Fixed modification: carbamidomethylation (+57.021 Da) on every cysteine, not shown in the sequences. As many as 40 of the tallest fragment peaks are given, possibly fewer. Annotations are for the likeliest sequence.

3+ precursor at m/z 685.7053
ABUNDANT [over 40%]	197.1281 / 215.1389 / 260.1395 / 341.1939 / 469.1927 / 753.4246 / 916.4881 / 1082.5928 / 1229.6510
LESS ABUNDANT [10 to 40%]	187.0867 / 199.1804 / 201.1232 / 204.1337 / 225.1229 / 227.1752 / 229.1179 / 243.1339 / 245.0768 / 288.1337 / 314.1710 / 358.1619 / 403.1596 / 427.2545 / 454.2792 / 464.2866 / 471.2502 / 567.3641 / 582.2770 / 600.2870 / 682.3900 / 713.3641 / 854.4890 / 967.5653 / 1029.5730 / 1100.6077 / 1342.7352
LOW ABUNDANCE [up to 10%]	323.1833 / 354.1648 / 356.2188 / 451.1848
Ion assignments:
| m/z | ion |
|---|---|
| 916.49 | y8 |
| 1082.59 | y10-18 |
| 341.19 | y3 |
| 215.14 | a2 |
| 469.19 | b4-18 |
| 753.42 | y7 |
| 1229.65 | y11 |
| 243.13 | b2 |
| 1100.61 | y10 |
| 1342.74 | y12 |
| 245.08 | int ED |
| 1029.57 | y9 |
| 314.17 | int IEA |
| 358.16 | int LED |
| 682.39 | y6 |
| 225.12 | b2-18 |
| 199.18 | int LI-28 |
| 454.28 | y4 |
| 713.36 | b6 |
| 582.28 | b5-18 |
| 427.25 | int IIEA |
| 227.18 | int LI |
| 567.36 | y5 |
| 229.12 | int DL |
| 204.13 | y2 |
| 201.12 | int DL-28 |
| 600.29 | b5 |
| 354.16 | b3-18 |
| 323.18 | y3-18 |
| 356.22 | int IIE |
Assignment: ELEDLIIEAIYADIIHGK
Estimated confidence: secure
PTMs: none
Formula: C94H151N21O30
Monoisotopic mass: 2054.0936 Da
Share of listed intensity explained: 81%
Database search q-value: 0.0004
Protein match: PCI domain-containing protein (NEMVEDRAFT_v1g244366, A7SCT7)
Protein positions: 128-145
Protein's organism: Nematostella vectensis
Residues the ladder does not order: E1-L2, E3-L5, G17-K18

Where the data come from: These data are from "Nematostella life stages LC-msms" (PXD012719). In terms of species, the sample is from Nematostella vectensis. Enzyme: trypsin. MS instrument: Q Exactive. Processing: isotope clusters collapsed and converted to charge 1; other peaks left as measured.